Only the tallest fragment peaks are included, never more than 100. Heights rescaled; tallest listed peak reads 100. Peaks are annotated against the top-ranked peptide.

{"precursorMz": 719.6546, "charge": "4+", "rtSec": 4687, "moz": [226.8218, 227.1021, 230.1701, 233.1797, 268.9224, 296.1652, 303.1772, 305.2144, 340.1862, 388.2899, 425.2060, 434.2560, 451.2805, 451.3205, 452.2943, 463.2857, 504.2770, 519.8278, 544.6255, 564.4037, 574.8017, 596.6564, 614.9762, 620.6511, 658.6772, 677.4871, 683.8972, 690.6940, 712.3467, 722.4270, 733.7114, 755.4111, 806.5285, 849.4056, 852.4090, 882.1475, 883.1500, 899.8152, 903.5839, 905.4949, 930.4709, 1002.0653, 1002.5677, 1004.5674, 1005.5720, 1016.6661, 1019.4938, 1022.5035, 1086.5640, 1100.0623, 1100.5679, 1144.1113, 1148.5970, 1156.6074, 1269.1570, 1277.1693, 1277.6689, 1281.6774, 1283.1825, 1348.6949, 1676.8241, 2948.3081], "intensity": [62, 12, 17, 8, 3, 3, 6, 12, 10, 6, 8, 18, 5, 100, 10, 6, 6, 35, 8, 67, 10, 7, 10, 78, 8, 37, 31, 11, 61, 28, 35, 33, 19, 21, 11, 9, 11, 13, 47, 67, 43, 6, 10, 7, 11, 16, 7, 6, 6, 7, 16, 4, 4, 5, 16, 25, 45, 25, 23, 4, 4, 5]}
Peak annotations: y(1) +K[TMTpro] 451.3205, y(2) +L 564.4037, y(3) +L 677.4871, y(4) +E 806.5285, y(5) +P 903.5839, y(5)++ 452.2943, y(6) +L 1016.6661, y(9)++ +VND[Cation:Na] 683.8972, b(1) +[TMTpro]-E 434.2560, b(3) +YD 712.3467, b(4) +H 849.4056, b(4)++ 425.2060, b(7)++ +IK[TMTpro]D 755.4111, b(10)++ +VND[Cation:Na] 930.4709, b(10)+++ 620.6511, b(12)+++ +LP 690.6940, b(13)++ +E 1100.0623, b(13)+++ 733.7114, b(14)++ +L 1156.6074, PE internal 227.1021, LPE internal 340.1862, intact tag 305.2144, b(13)++ isotope 1100.5679
Rank 1: [TMTpro]-EYDHIK[TMTpro]DVNDLPELLK[TMTpro] and a sodium ion in place of a proton (+21.982 Da), position not fixed by the fragments
Confidence: fairly high, 90%
Measured neutral mass: 2874.589 Da

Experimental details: Digestion enzyme: trypsin. For these measurements the instrument was Orbitrap Fusion Lumos.